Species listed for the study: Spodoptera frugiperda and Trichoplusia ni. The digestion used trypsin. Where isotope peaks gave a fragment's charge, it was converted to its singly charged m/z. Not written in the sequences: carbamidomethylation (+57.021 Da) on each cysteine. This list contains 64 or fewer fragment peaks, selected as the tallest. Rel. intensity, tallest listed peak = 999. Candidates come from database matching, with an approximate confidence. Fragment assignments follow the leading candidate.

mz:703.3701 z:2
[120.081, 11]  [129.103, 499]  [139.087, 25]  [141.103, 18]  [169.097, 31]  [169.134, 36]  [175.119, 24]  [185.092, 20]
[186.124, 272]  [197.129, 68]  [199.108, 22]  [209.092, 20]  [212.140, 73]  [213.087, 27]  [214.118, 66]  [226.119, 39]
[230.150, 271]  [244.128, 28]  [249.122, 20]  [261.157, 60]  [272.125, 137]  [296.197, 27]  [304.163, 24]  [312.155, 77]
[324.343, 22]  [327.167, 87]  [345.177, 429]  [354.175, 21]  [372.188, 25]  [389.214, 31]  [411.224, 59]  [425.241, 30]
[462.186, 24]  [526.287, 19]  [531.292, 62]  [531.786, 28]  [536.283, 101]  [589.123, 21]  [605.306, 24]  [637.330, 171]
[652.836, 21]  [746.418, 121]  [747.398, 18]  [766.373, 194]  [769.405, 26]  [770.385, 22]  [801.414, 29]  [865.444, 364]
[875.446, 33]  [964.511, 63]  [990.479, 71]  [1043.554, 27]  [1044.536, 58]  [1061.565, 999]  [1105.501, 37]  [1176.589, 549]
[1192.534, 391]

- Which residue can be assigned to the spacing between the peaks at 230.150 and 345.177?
  The gap amounts to 115.027; the matching residue is aspartate (D) at residue mass 115.027.

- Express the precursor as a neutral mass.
  The calculation (m/z − 1.00728) × 2 returns 1404.726 Da.

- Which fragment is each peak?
  120.081 is F immonium, 129.103 is y1-H2O, 169.134 is internal PV-CO, 185.092 is internal DP-CO, 197.129 is internal PV, 212.140 is b2-H2O, 213.087 is internal DP, 230.150 is b2, 244.128 is y2-NH3, 249.122 is internal TF, 261.157 is y2, 296.197 is internal PVV, 312.155 is internal DPV, 327.167 is b3-H2O, 345.177 is b3, 372.188 is y3-NH3, 389.214 is y3, 411.224 is internal DPVV, 425.241 is internal PVVE, 526.287 is internal PVVET, 536.283 is y4, 637.330 is y5, 766.373 is y6, 769.405 is b7, 865.444 is y7, 964.511 is y8, 1043.554 is y9-H2O, 1044.536 is y9-NH3, 1061.565 is y9, 1176.589 is y10

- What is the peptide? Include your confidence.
  TKDPVVETFQNK
Estimated confidence: 99%

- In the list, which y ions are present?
  y2, y3, y4, y5, y6, y7, y8, y9 and y10.